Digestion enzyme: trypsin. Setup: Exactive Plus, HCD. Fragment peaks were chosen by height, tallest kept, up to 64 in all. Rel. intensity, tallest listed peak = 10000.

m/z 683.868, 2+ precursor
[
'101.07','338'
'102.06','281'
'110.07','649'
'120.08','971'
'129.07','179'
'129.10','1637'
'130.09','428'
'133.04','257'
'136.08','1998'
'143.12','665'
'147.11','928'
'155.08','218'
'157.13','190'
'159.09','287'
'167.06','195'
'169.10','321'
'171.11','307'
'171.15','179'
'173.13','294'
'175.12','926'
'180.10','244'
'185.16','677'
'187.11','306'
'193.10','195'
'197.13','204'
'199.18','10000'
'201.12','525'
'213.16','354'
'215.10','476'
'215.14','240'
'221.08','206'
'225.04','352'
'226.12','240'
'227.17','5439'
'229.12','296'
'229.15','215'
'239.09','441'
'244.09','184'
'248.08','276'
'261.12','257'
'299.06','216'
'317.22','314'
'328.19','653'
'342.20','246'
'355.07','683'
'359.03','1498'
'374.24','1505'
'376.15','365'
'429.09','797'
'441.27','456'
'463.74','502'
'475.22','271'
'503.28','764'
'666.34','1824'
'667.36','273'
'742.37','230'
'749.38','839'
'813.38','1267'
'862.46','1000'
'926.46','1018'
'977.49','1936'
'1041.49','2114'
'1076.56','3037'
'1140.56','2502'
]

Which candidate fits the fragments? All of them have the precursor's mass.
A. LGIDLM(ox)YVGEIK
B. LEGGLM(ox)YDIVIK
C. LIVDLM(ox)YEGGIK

C, namely LIVDLM(ox)YEGGIK. Ion types: b and y; matched: 2 for A, 1 for B and 12 for C.

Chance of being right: 99%
Annotation: 102.06 E immonium, 129.10 y1-H2O, 130.09 y1-NH3, 136.08 Y immonium, 143.12 int GI-CO, 147.11 y1, 171.11 int GI, 185.16 int IV-CO, 187.11 int VD-CO, 199.18 a2, 201.12 int DL-CO, 213.16 int IV, 215.10 int VD, 227.17 b2, 229.12 int DL, 244.09 int EGG, 261.12 int LM(ox), 317.22 y3, 328.19 int IVD, 374.24 y4, 376.15 int DLM(ox), 441.27 b4, 463.74 y8++, 475.22 int VDLM(ox), 503.28 y5, 666.34 y6, 749.38 y7-CH4SO, 813.38 y7, 862.46 y8-CH4SO, 926.46 y8, 977.49 y9-CH4SO, 1041.49 y9, 1076.56 y10-CH4SO, 1140.56 y10